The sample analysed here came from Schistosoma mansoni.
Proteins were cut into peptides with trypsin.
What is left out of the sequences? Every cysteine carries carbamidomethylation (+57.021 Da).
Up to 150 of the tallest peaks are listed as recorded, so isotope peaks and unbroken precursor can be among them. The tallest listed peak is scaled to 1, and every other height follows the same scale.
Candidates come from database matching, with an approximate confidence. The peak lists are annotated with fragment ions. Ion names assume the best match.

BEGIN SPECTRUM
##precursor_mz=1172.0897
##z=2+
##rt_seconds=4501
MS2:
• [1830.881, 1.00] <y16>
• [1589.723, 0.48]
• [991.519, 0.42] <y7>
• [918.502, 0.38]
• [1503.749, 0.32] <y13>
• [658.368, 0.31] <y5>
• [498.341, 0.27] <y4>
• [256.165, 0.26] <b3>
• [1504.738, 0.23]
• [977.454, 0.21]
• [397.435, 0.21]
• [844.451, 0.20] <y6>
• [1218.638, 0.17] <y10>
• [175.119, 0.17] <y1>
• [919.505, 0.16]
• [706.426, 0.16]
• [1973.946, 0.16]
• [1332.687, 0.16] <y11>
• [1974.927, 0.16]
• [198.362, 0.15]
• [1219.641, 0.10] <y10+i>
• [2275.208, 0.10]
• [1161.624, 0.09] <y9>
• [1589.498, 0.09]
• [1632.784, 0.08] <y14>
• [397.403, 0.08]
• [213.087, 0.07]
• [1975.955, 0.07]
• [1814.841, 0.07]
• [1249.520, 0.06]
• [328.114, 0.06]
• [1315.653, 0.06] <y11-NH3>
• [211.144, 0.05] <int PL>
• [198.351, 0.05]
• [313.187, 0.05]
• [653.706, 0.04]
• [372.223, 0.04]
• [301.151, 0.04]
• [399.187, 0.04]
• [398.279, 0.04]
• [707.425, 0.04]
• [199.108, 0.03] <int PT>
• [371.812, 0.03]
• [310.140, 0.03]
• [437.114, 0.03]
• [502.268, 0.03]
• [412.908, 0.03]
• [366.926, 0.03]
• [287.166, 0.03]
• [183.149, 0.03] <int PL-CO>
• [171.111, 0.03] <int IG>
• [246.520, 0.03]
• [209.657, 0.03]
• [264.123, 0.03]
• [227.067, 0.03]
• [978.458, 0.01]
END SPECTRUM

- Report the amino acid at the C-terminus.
  Arginine, written R.

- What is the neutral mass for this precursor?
  2342.165 Da, the result of (m/z minus 1.00728) times 2.

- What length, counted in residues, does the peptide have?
  22 amino acid residues.

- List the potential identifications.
  - GVVIGSPTEGNNGGLFWCPLLR (fairly confident)